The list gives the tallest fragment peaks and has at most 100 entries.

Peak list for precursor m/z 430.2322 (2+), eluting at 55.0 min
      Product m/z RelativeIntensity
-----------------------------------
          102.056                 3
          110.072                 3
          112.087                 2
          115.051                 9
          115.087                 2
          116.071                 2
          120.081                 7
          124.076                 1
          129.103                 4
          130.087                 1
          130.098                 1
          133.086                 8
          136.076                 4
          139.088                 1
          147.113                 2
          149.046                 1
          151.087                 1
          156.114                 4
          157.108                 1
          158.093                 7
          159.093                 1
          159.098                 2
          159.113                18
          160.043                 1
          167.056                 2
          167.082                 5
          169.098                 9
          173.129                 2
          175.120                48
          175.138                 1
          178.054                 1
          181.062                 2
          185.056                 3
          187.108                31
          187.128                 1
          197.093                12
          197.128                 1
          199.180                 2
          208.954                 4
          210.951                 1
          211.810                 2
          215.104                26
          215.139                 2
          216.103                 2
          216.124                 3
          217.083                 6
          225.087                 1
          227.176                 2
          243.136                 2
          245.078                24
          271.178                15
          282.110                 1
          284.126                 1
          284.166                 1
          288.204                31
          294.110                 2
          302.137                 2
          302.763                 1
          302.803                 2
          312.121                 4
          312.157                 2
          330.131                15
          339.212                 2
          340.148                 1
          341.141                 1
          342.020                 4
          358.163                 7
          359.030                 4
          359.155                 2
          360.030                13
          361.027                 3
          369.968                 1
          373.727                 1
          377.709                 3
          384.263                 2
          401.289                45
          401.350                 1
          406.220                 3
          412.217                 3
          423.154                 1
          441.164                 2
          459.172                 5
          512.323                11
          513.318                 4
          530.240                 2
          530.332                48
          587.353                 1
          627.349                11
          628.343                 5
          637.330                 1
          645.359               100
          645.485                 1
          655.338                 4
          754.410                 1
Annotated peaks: 175.120 y1 +R; 288.204 y2 +I; 401.289 y3 +I; 530.332 y4 +E; 645.359 y5 +D; 215.104 b2 +[Formyl]-SV; 330.131 b3 +D; 459.172 b4 +E; 157.108 y1-H2O; 158.093 y1-NH3; 271.178 y2-NH3; 384.263 y3-NH3; 512.323 y4-H2O; 627.349 y5-H2O; 197.093 b2-H2O; 312.121 b3-H2O; 441.164 b4-H2O; 187.108 a2; 302.137 a3; 199.180 int(II-CO); 215.139 int(EI-CO); 217.083 int(DE-CO); 227.176 int(II); 243.136 int(EI); 245.078 int(DE); 358.163 int(DEI); 102.056 imm. E; 112.087 imm. R-NH3; 159.098 y1-NH3 iso1
Rank 1: [Formyl]-SVDEIIR
How sure: 0.45
Other contenders: [Formyl]-SVDEILR (0.45)
Precursor neutral mass: 858.450 Da

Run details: Species listed for the study: Mus musculus and Rattus norvegicus. Cleavage enzyme: trypsin. Fragmentation was done with HCD.